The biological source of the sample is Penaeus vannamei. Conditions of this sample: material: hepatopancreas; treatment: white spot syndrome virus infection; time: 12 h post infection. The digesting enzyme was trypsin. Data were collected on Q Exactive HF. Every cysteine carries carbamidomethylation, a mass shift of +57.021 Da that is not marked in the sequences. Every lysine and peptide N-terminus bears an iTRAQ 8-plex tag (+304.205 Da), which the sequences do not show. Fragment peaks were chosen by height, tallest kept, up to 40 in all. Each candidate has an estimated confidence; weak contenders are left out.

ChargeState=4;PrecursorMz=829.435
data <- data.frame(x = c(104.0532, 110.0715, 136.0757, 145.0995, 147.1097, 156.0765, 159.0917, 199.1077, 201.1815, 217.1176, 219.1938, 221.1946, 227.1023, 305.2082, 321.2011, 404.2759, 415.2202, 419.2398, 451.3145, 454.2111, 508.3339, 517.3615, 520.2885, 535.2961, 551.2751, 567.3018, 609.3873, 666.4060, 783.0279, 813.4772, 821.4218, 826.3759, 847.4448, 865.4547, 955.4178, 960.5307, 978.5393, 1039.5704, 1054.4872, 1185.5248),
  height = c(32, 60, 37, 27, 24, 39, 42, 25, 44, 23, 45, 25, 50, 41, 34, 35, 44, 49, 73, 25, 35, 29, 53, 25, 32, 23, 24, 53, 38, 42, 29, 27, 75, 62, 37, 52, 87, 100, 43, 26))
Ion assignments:
- 451.3145: y1 +K
- 609.3873: y3 +GT
- 666.4060: y4 +G
- 813.4772: y5 +F
- 1039.5704: y7 +PE
- 520.2885: y7++
- 535.2961: b2 +TE
- 865.4547: b6
- 978.5393: b7 +I
- 847.4448: b6-H2O
- 960.5307: b7-H2O
- 199.1077: PE-CO internal
- 227.1023: PE internal
- 454.2111: PPCV internal
- 104.0532: immonium M
ID: TEAGTTIPPCVTVGDEVMLPEFGGTK
Estimated probability: 0.90
Formula: C131[13C]14H236N34[15N]2O47S2
Calculated mass: 3313.7035 Da
Share of listed intensity explained: 47%
Order not shown by the fragments: T1-E2, A3-T6, P8-L19, P20-E21, G24-T25